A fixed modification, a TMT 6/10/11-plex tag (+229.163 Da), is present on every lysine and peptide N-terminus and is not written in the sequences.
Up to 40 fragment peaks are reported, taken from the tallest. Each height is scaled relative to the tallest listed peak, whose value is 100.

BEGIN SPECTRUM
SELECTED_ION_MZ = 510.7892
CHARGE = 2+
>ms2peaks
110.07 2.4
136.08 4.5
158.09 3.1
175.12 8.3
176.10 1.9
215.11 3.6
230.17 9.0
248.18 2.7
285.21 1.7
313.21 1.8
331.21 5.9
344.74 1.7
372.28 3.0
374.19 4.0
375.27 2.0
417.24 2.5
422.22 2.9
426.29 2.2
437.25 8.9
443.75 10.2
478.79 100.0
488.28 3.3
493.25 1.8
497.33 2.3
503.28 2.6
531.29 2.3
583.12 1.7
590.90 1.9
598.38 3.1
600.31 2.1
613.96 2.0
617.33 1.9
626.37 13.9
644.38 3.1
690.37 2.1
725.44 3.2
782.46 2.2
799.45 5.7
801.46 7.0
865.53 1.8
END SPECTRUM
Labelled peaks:
158.09 y1-NH3
175.12 y1
215.11 y2-NH3
230.17 tag ion
331.21 y3
426.29 b2-CH4SO
478.79 parent-CH4SO^2+
497.33 b3-CH4SO
531.29 y5
626.37 y6-H2O
644.38 y6
690.37 b4
725.44 b5-CH4SO
782.46 b6-CH4SO
Plausible peptides:
#1 M[Oxidation]LAEVGR	0.98
Modified residues: oxidation on M1 | Error: +0.2 ppm | Bonds covered: 4 of 6 | From protein: eEF1A lysine and N-terminal methyltransferase (METTL13, A0A8C0LX50) | Residues whose order the peaks leave open: A3-E4, V5-G6

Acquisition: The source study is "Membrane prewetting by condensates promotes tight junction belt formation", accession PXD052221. Sample source (organism): Canis lupus familiaris. The sample: strain: MDCK-II. The peptides come from proteins digested with trypsin. The experiment used Orbitrap Fusion Lumos as its mass spectrometer.